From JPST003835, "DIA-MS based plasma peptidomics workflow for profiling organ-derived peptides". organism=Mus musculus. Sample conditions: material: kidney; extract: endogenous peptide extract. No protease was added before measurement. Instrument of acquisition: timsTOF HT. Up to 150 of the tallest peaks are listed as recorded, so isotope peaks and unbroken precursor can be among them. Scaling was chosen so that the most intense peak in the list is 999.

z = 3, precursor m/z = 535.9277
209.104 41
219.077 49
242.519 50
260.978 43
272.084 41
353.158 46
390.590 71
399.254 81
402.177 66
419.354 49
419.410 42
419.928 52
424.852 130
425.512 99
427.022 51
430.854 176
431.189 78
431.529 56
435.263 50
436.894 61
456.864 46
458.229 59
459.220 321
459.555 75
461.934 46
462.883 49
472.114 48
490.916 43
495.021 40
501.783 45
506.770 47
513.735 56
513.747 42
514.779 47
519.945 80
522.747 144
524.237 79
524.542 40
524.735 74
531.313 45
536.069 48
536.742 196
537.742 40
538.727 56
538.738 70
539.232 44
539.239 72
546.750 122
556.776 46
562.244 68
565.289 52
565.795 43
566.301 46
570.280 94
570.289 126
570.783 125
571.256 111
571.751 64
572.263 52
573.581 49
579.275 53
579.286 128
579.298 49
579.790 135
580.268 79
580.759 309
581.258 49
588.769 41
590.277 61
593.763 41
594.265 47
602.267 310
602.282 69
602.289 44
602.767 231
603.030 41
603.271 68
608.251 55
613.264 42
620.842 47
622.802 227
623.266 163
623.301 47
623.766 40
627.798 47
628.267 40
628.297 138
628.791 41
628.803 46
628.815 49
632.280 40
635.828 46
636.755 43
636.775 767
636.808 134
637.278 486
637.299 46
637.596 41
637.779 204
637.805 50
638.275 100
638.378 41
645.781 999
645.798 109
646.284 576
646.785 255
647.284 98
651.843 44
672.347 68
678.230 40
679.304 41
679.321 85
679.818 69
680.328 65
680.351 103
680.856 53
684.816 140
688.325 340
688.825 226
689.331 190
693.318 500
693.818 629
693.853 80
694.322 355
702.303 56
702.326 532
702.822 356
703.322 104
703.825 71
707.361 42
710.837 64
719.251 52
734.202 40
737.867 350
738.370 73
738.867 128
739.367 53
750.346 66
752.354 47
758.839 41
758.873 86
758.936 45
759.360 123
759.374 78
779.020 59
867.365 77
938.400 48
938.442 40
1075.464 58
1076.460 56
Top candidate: MDTTFRDAHQSLLA
Confidence: 99%
Error: -0.3 ppm
Bonds covered: 11 of 13
Observed mass: 1604.761 Da
Order taken from the database: F5-R6
Peaks accounted for: 645.781 b11++, 636.775 b11-H2O++, 693.818 b12-NH3++, 646.284 b11++ 13C, 702.326 b12++, 693.318 b12-H2O++, 637.278 b11-H2O++ 13C, 702.822 b12++ 13C, 694.322 b12-NH3++ 13C, 737.867 y13++, 602.267 b10++, 646.785 b11++ 13C2, 602.767 b10++ 13C, 637.779 b11-H2O++ 13C2, 738.867 y13++ 13C2, 570.783 y10-NH3++, 703.322 b12++ 13C2, 680.351 y12++, 638.275 b11-H2O++ 13C3, 647.284 b11++ 13C3, 758.873 b13++, 759.374 b13++ 13C, 867.365 b7+, 738.370 y13++ 13C, 703.825 b12++ 13C3, 603.271 b10++ 13C2, 750.346 b13-NH3++, 1075.464 b9+, 1076.460 b9+ 13C, 680.856 y12++ 13C, 739.367 y13++ 13C3, 579.298 y10++, 219.077 a2+, 938.400 b8+, 752.354 b6+, 353.158 internal-HQS, 531.313 y5+, 209.104 internal-AH